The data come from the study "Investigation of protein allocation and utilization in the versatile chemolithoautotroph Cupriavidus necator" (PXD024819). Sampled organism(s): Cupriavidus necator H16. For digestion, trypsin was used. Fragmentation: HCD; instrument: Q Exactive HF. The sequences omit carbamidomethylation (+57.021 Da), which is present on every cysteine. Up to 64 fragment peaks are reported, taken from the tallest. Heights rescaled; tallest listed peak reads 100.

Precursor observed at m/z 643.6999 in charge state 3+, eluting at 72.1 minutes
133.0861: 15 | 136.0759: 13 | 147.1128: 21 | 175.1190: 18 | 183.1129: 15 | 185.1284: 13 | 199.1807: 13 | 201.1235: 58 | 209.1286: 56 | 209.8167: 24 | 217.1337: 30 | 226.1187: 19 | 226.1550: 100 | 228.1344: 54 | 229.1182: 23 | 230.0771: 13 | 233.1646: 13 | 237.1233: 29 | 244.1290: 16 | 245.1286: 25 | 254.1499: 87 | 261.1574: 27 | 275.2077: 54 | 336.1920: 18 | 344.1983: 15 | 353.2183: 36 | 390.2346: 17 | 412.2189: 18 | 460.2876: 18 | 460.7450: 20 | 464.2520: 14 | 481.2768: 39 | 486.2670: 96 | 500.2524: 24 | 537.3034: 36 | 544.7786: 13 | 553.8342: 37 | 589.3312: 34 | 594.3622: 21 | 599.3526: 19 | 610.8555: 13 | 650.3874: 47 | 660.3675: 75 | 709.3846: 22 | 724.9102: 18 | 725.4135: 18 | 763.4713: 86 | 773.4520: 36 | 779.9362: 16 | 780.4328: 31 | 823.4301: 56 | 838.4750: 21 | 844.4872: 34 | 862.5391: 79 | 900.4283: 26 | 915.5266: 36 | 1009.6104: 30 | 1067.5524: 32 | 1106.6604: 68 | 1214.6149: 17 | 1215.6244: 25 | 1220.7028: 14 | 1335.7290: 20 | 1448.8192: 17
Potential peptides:
1) [Delta:H(2)C(2)]-QVVQLDNPFVLLFDKK [85%]
Mods: an acetaldehyde adduct on the N-terminus; Matched intensity: 67%; Bonds covered: 14 of 15; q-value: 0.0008; Protein: Chaperonin GroEL (groEL, Q0KDR7); Position in protein: 211-226; Protein's organism: Cupriavidus necator; Precursor neutral mass: 1928.078 Da; Residues the ladder does not order: Q1-V2
Annotation:
mz,ion
147.1128,y1
275.2077,y2
390.2346,y3
537.3034,y4
650.3874,y5
763.4713,y6
862.5391,y7
1009.6104,y8
1106.6604,y9
553.8342,y9^2
1220.7028,y10
610.8555,y10^2
1335.7290,y11
1448.8192,y12
724.9102,y12^2
838.4750,y14^2
254.1499,b2
353.2183,b3
481.2768,b4
594.3622,b5
709.3846,b6
823.4301,b7
1067.5524,b9
779.9362,y13-18^2
780.4328,y13-17^2
237.1233,b2-17
336.1920,b3-17
464.2520,b4-17
226.1550,a2
201.1235,internal LD-28
217.1337,internal PF-28
228.1344,internal VQ
229.1182,internal LD
230.0771,internal DN
233.1646,internal LF-28
244.1290,internal DK
245.1286,internal PF
261.1574,internal LF
344.1983,internal PFV
725.4135,y12^2 13C